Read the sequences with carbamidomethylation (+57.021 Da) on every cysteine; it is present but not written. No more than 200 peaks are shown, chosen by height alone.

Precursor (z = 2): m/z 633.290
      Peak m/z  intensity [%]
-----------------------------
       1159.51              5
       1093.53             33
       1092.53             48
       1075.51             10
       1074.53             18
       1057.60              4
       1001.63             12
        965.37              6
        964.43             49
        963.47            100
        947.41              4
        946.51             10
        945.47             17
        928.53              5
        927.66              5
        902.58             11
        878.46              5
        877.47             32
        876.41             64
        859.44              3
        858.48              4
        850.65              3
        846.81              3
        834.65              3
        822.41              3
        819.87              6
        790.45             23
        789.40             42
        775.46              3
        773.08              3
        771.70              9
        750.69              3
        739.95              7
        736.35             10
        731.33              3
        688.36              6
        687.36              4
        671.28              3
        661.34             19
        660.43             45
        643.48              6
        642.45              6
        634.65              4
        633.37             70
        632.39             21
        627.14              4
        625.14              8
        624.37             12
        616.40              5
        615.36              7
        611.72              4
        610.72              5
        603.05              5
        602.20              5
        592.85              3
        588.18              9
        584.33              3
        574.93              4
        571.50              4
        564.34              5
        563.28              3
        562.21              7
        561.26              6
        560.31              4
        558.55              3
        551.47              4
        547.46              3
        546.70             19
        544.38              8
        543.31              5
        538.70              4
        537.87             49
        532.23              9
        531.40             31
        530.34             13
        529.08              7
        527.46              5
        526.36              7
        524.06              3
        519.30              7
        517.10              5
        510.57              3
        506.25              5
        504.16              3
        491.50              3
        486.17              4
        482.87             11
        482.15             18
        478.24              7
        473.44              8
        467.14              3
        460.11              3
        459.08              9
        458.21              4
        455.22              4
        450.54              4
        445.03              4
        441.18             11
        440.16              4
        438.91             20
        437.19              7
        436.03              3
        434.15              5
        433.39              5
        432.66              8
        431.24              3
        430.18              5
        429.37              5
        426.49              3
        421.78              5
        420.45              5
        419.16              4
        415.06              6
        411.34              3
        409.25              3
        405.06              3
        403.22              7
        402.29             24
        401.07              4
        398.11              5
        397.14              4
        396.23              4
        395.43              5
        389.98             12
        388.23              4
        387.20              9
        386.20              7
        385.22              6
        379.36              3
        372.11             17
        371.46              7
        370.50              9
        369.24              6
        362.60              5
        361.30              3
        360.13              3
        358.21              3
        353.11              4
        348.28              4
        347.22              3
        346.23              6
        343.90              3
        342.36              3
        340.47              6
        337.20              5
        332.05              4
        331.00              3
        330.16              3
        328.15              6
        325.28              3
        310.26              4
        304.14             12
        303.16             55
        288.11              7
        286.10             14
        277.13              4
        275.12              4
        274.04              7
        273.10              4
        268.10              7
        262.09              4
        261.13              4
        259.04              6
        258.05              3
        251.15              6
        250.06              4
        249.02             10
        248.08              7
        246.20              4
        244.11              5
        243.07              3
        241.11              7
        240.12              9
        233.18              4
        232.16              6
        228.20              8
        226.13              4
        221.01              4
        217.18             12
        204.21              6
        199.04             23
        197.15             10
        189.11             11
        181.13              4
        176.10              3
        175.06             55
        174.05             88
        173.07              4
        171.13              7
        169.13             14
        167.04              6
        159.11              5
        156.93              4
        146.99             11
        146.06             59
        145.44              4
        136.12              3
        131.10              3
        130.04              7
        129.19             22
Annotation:
y3 +VKR	402.29
y4 +E	531.40
y5 +E	660.43
y6 +E	789.40
y7 +S	876.41
y7++	438.91
y8 +S	963.47
y9 +E	1092.53
b1 +[+42.0106]-M	174.05
y7-H2O	858.48
b3-H2O	372.11
b4-H2O	459.08
b5-H2O	588.18
a1	146.06
y2-NH3 or b2-NH3	286.10
y2 or b2	303.16
y9++ or b9++	546.70
y9-H2O or b9-NH3	1074.53
prec-H2O++	624.37
y3 M+1	403.22
b4-H2O M+1	460.11
y4 M+1	532.23
y5 M+1	661.34
y6 M+1	790.45
y7 M+1	877.47
y8 M+1	964.43
y9 M+1	1093.53
Candidates:
1. [+42.0106]-MESSEEEVKR | 0.99
Modifications: acetylation on the N-terminus | Elemental formula: C50H84N14O22S | Theoretical neutral mass: 1264.5605 Da | Share of listed intensity explained: 42% | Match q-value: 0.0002 | Precursor neutral mass: 1264.565 Da | Stretches of unproven order: V8-R10

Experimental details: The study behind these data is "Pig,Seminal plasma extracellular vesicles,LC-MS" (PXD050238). organism=Sus scrofa domesticus. Recorded for this sample: strain: Yorkshire; material: seminal plasma extracellular vesicles; extract: ultracentrifugation-isolated vesicles, urea lysis, FASP trypsin digest. The sample was digested using trypsin. Peptides were fragmented with HCD and the spectra were recorded on Orbitrap Fusion. MS2 resolution: low (0.5 m/z tolerance).